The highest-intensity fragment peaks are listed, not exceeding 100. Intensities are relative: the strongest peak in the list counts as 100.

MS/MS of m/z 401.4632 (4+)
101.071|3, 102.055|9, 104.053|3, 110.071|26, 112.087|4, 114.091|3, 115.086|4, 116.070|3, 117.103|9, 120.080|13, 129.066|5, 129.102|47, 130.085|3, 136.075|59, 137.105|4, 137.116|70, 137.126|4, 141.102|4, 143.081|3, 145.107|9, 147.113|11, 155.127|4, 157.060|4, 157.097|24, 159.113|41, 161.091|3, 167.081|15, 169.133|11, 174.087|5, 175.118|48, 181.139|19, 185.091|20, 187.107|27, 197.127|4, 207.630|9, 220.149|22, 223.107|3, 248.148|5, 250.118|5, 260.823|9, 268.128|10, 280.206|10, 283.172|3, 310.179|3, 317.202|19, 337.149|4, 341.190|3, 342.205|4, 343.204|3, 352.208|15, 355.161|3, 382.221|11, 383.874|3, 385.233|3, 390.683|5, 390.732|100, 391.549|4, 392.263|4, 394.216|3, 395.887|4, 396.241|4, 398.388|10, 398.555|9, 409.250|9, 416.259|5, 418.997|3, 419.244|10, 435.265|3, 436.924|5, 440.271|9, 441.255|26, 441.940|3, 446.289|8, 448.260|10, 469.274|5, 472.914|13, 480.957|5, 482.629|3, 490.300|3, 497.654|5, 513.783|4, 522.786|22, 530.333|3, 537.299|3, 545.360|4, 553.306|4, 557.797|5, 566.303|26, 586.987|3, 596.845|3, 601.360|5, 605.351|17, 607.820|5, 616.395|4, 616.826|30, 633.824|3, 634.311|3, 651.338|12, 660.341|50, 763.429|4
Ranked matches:
  VSPSTSYTPSRHKR, 99%
Protein match: Mini-chromosome maintenance complex-binding protein (MCMBP, Q9BTE3) | Protein positions: 153-166 | Species: Homo sapiens | Precursor neutral mass: 1601.824 Da | Residues the ladder does not order: V1-S2, S10-R11, H12-K13
Peak assignments: 110.071 immonium H | 112.087 immonium R-NH3 | 136.075 immonium Y | 157.097 internal-SP-CO | 159.113 a2 | 167.081 internal-SP-H2O | 175.118 y1 | 185.091 internal-SP | 187.107 b2 | 260.823 y6^3 | 341.190 internal-PSR | 342.205 y5^2 | 382.221 y6-NH3^2 | 390.732 y6^2 | 440.271 y3 | 441.255 y7^2 | 472.914 y12^3 | 513.783 y8-H2O^2 | 522.786 y8^2 | 566.303 y9^2 | 607.820 y10-H2O^2 | 616.826 y10^2 | 651.338 y11-H2O^2 | 660.341 y11^2 | 763.429 y6-NH3

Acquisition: Taxonomy: Homo sapiens. The sample: material: cell lysate; method: SILAC, Q Exactive; silac pair: MCF-10A vs MCF-7. The sample was digested using trypsin. MS2 fragmentation method: HCD.